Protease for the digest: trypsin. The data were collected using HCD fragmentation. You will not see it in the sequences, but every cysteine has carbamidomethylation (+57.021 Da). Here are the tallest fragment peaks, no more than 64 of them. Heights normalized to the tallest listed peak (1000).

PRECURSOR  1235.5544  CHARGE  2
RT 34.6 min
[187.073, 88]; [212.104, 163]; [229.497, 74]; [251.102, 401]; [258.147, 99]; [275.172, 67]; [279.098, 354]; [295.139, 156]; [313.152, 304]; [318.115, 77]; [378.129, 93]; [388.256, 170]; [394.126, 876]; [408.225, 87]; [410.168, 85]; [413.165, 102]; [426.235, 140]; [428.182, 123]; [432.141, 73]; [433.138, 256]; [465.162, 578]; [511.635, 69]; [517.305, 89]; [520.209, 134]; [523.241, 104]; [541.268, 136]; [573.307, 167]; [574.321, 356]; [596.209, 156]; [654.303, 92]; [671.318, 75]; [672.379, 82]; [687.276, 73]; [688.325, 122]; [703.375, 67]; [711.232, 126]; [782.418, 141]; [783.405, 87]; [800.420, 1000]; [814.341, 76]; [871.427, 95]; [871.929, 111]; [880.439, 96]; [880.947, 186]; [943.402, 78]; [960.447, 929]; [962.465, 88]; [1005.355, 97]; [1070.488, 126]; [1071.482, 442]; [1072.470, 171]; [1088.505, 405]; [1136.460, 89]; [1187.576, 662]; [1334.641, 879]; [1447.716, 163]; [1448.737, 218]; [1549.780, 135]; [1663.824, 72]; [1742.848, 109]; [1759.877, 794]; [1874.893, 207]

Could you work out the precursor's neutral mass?
2469.094 Da, which is the difference m/z − 1.00728 multiplied by 2.

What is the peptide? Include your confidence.
DYDAMDPNTLFVQCPEGELQK
Conf.: 99%
Alternative assignments: none found

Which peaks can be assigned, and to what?
187.07 internal DA
212.10 internal PN
251.10 a2+
258.15 y2-NH3+
275.17 y2+
279.10 b2+
295.14 internal PNT-H2O
313.15 internal PNT
318.12 internal DAM
388.26 y3+
394.13 b3+
413.17 internal PEGE
426.24 internal PNTL
428.18 internal DPNT
433.14 internal DAMD
465.16 b4+
517.31 y4+
573.31 internal PNTLF
574.32 y5+
596.21 b5+
711.23 b6+
782.42 y7-H2O+
800.42 y7+
871.43 y15-H2O++
871.93 y15-NH3++
880.44 y15++
880.95 y15++ isotope
960.45 y8+
1005.36 b9-H2O+
1070.49 y9-H2O+
1071.48 y9-NH3+
1088.51 y9+
1136.46 b10+
1187.58 y10+
1334.64 y11+
1447.72 y12+
1742.85 y15-NH3+
1759.88 y15+
1874.89 y16+

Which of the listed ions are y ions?
y2, y3, y4, y5, y7, y8, y9, y10, y11, y12, y15 and y16.